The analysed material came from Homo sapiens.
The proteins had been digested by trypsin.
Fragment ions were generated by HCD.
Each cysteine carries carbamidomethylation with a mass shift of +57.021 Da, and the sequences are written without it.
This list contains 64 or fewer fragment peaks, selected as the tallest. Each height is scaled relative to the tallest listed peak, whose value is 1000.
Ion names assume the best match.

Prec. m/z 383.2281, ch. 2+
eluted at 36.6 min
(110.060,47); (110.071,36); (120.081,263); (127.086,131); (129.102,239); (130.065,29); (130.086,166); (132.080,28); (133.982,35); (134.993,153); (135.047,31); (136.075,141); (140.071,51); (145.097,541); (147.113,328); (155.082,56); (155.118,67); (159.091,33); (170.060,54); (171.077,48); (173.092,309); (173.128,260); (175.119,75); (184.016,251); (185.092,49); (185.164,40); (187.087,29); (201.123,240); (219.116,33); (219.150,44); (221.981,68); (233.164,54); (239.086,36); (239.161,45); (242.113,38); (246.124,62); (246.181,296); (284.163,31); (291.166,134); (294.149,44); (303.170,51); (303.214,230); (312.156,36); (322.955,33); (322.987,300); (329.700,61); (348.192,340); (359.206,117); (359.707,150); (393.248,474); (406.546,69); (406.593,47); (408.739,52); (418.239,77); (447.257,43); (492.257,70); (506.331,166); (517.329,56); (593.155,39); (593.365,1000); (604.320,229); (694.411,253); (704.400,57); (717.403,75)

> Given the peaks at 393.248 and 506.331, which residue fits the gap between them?
For a gap of 113.083, the match is leucine or isoleucine (L/I), with residue mass 113.084.

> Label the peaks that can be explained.
120.081  immonium F
129.102  y1-18
130.086  y1-17
145.097  a2
147.113  y1
155.082  b2-18
173.092  b2
173.128  int SI-28
201.123  int SI
242.113  b3-18
246.181  y2
348.192  int SIF
393.248  y3
447.257  int SIFV
506.331  y4
593.365  y5
694.411  y6

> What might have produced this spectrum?
* ATSIFVK (prob. 0.99)